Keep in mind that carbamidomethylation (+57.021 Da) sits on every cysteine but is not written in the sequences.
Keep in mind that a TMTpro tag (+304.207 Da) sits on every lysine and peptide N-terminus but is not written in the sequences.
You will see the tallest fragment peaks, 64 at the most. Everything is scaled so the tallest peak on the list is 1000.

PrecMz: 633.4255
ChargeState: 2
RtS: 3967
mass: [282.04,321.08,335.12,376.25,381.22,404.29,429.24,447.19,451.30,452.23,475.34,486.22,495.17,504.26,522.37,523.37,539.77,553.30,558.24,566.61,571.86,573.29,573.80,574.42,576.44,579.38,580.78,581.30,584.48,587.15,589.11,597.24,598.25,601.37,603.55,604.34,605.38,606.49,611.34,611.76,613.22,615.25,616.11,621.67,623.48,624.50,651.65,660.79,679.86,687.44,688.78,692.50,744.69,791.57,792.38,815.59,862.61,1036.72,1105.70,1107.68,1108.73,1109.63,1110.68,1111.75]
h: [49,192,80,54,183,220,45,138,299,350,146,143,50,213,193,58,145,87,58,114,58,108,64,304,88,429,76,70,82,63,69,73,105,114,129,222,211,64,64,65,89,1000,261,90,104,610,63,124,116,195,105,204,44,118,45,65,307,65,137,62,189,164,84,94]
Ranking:
1. VAVIGAK: 80%
2. VAVLGAK: 20%
Assignments for the leading candidate: parent-H2O++ = 624.50; y3+ = 579.38; y6+ = 862.61; b3+ = 574.42; y1+ = 451.30; b1+ = 404.29; y2-H2O+ = 504.26; y4+ = 692.50; b4+ = 687.44; y2+ = 522.37; b2+ = 475.34; y5+ = 791.57; b6+ = 815.59; y2+ isotope = 523.37; a1+ = 376.25; y5+ isotope = 792.38

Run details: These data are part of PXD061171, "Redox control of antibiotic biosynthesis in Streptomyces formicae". Origin (species): Streptomyces formicae. Experimental condition: material: whole-cell biomass; medium: SFM agar; time: 5 days growth. Proteins were digested with trypsin. Spectra were acquired by CID fragmentation; the instrument was Orbitrap Eclipse. Fragments were measured at unit resolution, so match them within 0.5 m/z.